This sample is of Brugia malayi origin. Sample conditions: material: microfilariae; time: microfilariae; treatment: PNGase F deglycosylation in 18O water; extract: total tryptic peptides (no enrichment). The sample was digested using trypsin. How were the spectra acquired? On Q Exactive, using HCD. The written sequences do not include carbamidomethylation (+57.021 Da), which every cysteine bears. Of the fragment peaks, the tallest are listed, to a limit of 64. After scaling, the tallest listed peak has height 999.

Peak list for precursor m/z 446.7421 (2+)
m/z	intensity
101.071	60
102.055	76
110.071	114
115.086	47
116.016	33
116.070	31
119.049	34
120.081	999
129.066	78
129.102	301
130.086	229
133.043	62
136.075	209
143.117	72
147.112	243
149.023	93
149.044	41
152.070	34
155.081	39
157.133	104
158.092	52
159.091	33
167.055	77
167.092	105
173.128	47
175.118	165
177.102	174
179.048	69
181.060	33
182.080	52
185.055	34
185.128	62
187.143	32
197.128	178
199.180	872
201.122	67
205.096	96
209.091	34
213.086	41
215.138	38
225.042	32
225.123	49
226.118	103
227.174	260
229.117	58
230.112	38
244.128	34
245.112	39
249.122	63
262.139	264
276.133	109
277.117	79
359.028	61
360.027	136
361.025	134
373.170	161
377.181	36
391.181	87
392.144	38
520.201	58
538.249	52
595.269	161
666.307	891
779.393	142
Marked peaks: 147.112 = y1 +K; 262.139 = y2 +D; 391.181 = y3 +E; 538.249 = y4 +F; 595.269 = y5 +G; 666.307 = y6 +A; 779.393 = y7 +L; 227.174 = b2 +LL; 129.102 = y1-H2O; 130.086 = y1-NH3; 244.128 = y2-H2O; 245.112 = y2-NH3; 373.170 = y3-H2O; 199.180 = a2; 101.071 = internal AG-CO; 129.066 = internal AG; 157.133 = internal LA-CO; 177.102 = internal GF-CO; 185.128 = internal LA; 205.096 = internal GF; 249.122 = internal FE-CO; 276.133 = internal AGF; 277.117 = internal FE; 392.144 = internal FED; 102.055 = immonium E; 120.081 = immonium F
Shortlist: {"LLAGFEDK": "high, 99%"}
Modifications: none | Precursor mass error: -0.6 ppm | Matched intensity: 69% | Cleavages seen: 7 of 7 | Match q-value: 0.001 | Protein: Inosine triphosphate pyrophosphatase (bma-hap-1, A0A0H5SB21) | Protein positions: 95-102 | Measured neutral mass: 891.470 Da | Order not shown by the fragments: none